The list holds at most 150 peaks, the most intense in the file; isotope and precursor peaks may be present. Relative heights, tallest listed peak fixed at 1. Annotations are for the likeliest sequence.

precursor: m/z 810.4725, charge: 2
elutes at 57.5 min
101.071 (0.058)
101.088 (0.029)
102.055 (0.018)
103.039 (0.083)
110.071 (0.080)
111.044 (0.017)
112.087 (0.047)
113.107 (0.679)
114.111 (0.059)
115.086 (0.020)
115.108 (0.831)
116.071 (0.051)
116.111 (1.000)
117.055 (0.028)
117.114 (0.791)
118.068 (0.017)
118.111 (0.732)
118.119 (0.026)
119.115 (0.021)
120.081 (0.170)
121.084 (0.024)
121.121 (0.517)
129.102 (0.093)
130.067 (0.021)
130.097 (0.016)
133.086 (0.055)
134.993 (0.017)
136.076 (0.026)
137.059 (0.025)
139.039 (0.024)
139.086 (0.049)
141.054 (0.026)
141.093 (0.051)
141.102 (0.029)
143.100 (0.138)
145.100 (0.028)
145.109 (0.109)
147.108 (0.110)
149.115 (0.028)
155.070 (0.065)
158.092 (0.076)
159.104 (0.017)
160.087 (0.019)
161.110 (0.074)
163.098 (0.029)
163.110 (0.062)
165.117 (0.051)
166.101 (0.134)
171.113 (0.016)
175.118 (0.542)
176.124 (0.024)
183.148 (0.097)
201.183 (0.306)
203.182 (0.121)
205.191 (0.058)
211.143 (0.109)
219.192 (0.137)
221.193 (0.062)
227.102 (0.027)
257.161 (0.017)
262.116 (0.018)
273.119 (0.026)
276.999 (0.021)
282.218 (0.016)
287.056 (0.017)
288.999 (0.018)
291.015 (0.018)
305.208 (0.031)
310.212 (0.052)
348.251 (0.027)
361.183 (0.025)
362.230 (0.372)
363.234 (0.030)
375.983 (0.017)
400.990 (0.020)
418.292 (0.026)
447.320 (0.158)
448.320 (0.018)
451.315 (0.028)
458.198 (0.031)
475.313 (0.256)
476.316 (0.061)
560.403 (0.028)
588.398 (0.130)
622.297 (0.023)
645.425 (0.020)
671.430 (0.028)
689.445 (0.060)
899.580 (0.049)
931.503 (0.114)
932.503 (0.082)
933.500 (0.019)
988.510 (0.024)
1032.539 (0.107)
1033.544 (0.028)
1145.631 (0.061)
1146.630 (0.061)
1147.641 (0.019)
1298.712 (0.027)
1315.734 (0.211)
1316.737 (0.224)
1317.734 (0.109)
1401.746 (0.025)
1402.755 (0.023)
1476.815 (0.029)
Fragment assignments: 175.118 (y1) | 361.183 (y3) | 622.297 (y5) | 931.503 (y8) | 1032.539 (y9) | 1145.631 (y10) | 362.230 (b1) | 475.313 (b2) | 588.398 (b3) | 689.445 (b4) | 899.580 (b6) | 158.092 (y1-17) | 273.119 (y2-17) | 458.198 (y4-17) | 671.430 (b4-18) | 447.320 (a2) | 560.403 (a3) | 310.212 (int. PIV) | 112.087 (Imm-R-17) | 305.208 (cleaved tag) | 113.107 (reporter ion) | 114.111 (reporter ion) | 115.108 (reporter ion) | 116.111 (reporter ion) | 117.114 (reporter ion) | 118.111 (reporter ion) | 118.119 (reporter ion) | 119.115 (reporter ion) | 121.121 (reporter ion) | 176.124 (y1 isotope) | 363.234 (b1 isotope) | 448.320 (a2 isotope) | 476.316 (b2 isotope) | 932.503 (y8 isotope) | 933.500 (y8 2nd isotope) | 1033.544 (y9 isotope) | 1146.630 (y10 isotope) | 1147.641 (y10 2nd isotope)
Shortlist:
  [iTRAQ8plex]-GLITPIVFNADR, 99%
Modifications: an iTRAQ 8-plex tag on the N-terminus | Calculated mass: 1618.9349 Da | Explained intensity: 66% | Residues the ladder does not order: P5-I6, F8-N9, A10-D11

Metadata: Biological source: Drosophila melanogaster. The study asks how Wolbachia (wMel) infection changes the phosphoproteome of the male reproductive system of Drosophila melanogaster, in relation to spermatogenesis. Male reproductive systems from Wolbachia-infected flies and uninfected (Wolbachia-free) flies were compared in three biological replicates each using iTRAQ labelling and phosphopeptide enrichment. Sample conditions: material: male reproductive system (testis, accessory gland, ejaculatory duct, ejaculatory bulb); extract: TiO2 phosphopeptide enrichment; mixed conditions: Wolbachia wMel-infected and uninfected males, 3 replicates each. Protein cleavage by trypsin. Note that the data were acquired on Q Exactive HF with HCD fragmentation.